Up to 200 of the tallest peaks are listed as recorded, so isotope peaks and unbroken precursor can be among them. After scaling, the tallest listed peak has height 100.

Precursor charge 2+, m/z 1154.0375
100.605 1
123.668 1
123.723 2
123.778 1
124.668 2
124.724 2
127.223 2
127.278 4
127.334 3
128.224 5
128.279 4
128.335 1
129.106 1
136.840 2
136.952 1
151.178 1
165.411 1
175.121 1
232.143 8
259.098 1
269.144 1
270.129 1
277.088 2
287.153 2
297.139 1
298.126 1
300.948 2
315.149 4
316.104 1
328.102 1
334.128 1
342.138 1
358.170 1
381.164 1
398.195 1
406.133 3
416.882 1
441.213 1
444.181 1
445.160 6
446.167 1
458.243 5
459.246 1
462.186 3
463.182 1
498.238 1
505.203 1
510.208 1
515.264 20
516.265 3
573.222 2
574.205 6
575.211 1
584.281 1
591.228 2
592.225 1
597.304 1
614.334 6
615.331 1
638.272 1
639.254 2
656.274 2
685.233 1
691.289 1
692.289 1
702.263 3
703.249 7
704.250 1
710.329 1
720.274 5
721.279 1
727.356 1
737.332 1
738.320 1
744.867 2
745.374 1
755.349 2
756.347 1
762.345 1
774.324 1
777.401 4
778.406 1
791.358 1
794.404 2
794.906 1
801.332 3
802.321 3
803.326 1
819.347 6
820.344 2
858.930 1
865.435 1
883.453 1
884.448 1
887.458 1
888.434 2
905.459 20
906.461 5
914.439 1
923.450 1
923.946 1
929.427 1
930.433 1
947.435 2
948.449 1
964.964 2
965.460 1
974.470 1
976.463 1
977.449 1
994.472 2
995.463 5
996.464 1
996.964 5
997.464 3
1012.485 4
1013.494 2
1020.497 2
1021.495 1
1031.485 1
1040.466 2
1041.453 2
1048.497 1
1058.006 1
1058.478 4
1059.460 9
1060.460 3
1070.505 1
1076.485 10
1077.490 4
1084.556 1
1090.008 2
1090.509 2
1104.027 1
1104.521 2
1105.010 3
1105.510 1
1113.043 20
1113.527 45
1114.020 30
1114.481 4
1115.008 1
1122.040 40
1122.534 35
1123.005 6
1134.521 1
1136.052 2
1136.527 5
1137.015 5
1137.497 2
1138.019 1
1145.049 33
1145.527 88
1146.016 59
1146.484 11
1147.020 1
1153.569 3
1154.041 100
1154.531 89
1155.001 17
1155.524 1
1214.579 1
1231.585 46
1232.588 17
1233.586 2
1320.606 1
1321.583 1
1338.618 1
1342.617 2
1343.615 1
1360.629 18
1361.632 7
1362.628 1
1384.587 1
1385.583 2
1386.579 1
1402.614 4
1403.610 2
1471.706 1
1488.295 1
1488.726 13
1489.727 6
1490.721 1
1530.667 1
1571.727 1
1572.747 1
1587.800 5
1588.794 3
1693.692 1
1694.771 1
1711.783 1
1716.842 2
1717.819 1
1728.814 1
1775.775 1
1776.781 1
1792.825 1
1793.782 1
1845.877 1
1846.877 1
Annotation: y1 +R = 175.121, y2 +G = 232.143, y4 +PE = 458.243, y5 +G = 515.264, y6 +V = 614.334, y7 +Y = 777.401, y8 +Q = 905.459, y9 +D = 1020.497, y11 +PN = 1231.585, y12 +E = 1360.629, y13 +K = 1488.726, y13++ = 744.867, y14 +V = 1587.800, y14++ = 794.404, y15 +E = 1716.842, y15++ = 858.930, y16 +E = 1845.877, y16++ = 923.450, y17++ +M[+15.9949] = 996.964, y18++ +W = 1090.008, b2 +QW = 315.149, b3 +M[+15.9949] = 462.186, b4 +E = 591.228, b5 +E = 720.274, b6 +V = 819.347, b7 +K = 947.435, b8 +E = 1076.485, b11 +PND = 1402.614, b12 +Q = 1530.667, y4-NH3 = 441.213, y5-NH3 = 498.238, y6-NH3 = 597.304, y8-NH3 = 888.434, y12-H2O = 1342.617, y13-NH3 = 1471.706, y16-H2O++ = 914.439, y17-CH4SO++ = 964.964, y18-CH4SO++ = 1058.006, b2-H2O = 297.139, b2-NH3 = 298.126, b3-H2O = 444.181, b3-NH3 = 445.160, b4-H2O = 573.222, b4-NH3 = 574.205, b5-CH4SO = 656.274, b5-H2O = 702.263, b5-NH3 = 703.249, b6-CH4SO = 755.349, b6-H2O = 801.332, b6-NH3 = 802.321, b7-H2O = 929.427, b8-CH4SO = 1012.485, b8-H2O = 1058.478, b8-NH3 = 1059.460, b11-CH4SO = 1338.618, b11-NH3 = 1385.583, b14-CH4SO = 1728.814, b14-NH3 = 1775.775, a2 = 287.153, a8 = 1048.497, precursor-CH4SO++ = 1122.040, precursor-NH3++ = 1145.527, precursor++ = 1154.041, int EE = 259.098, int M[+15.9949]E = 277.088, int WM[+15.9949] = 334.128, int M[+15.9949]EE = 406.133, int M[+15.9949]EEV = 505.203, b3-NH3 13C = 446.167, y4 13C = 459.246, y5 13C = 516.265, b4-NH3 13C = 575.211, b5-NH3 13C = 704.250, b5 13C = 721.279, y13++ 13C = 745.374, b6-CH4SO 13C = 756.347, y7 13C = 778.406, y14++ 13C = 794.906, b6-NH3 13C = 803.326, b6 13C = 820.344, y8 13C = 906.461, y16++ 13C = 923.946, b7-H2O 13C = 930.433, y17-CH4SO++ 13C = 965.460, y17++ 13C = 997.464, b8-CH4SO 13C = 1013.494, y9 13C = 1021.495, b8-NH3 13C = 1060.460, b8 13C = 1077.490, y18++ 13C = 1090.509, precursor-CH4SO++ 13C = 1122.534, y11 13C = 1232.588, y11 13C2 = 1233.586, y12-H2O 13C = 1343.615, y12 13C = 1361.632, y12 13C2 = 1362.628, b11-NH3 13C = 1386.579, b11 13C = 1403.610, y13 13C = 1489.727, y13 13C2 = 1490.721, y14 13C = 1588.794, b14-NH3 13C = 1776.781, y16 13C = 1846.877
Hits:
* QWM[+15.9949]EEVKEPNDQYVGPEGR (99%)
Modifications: oxidation on M3
Formula: C99H147N27O35S
Monoisotopic mass: 2306.0274 Da
Error: +14.3 ppm
Share of listed intensity explained: 59%
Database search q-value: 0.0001
Precursor neutral mass: 2306.060 Da

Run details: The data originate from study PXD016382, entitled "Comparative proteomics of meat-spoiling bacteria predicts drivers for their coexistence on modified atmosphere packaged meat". Sample details: material: bacterial cells; medium: meat simulation medium; time: exponential growth phase. The sample was digested using trypsin. Peptides were fragmented with HCD and the spectra were recorded on Q Exactive HF-X.